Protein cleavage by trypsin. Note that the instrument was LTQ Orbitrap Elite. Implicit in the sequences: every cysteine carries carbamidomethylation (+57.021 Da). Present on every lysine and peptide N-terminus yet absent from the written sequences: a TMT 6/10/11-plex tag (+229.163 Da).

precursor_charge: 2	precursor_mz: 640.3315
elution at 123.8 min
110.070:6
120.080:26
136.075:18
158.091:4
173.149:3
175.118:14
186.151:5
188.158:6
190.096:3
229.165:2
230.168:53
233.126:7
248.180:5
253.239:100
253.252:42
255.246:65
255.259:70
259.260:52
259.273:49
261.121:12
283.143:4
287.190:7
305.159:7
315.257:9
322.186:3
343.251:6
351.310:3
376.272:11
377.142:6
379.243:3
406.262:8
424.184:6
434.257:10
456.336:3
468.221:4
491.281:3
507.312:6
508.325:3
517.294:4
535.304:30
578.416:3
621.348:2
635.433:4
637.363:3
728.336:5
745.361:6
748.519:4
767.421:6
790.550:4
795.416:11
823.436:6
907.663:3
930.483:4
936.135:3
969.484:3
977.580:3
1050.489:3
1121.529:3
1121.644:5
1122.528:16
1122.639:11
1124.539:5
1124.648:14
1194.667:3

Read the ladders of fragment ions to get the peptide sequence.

Neutral mass 1278.648 Da (precursor m/z 640.3315, 2+).

y ladder, read from the C-terminal end, beginning with water plus a proton (19.018):
y1 175.118: +156.100 = R
y2 322.186: +147.068 = F
y? 745.361: +423.175 = residues not identified by this step
Gap from the last y ion to MH+: 534.29 = residues not identified by this step

b ladder, starting at 1.007 for a proton, read from the N-terminus:
b1 287.190: +286.183 = G with the terminal +229.16
b2 434.257: +147.067 = F
b3 535.304: +101.047 = T
b5 795.416: +260.112 = maybe L/I + M(+15.99), or P + Y; order not shown
From the end of the b ladder to the whole peptide (MH+, less water): 466.23 = residues not identified by this step

Across the two ladders, b 795.416 to the complement of y 322.186: 163.06 = Y

Reading, N- to C-terminus: GFT[260.112]YFR (unresolved stretches are given as masses).

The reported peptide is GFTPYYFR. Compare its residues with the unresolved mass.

260.112: PY, 260.116 by calculation
Its calculated mass is 1278.660 Da, and the precursor gives 1278.648.

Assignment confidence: near certain
Fragment matches:
y1	175.118
y2	322.186
y5	745.361
b1	287.190
b2	434.257
b3	535.304
b5	795.416
y1-NH3	158.091
y2-NH3	305.159
y3-NH3	468.221
y5-NH3	728.336
b3-H2O	517.294
a2	406.262
a3	507.312
a5	767.421
int(PYY)	424.184
immonium F	120.080
immonium Y	136.075
tag ion	230.168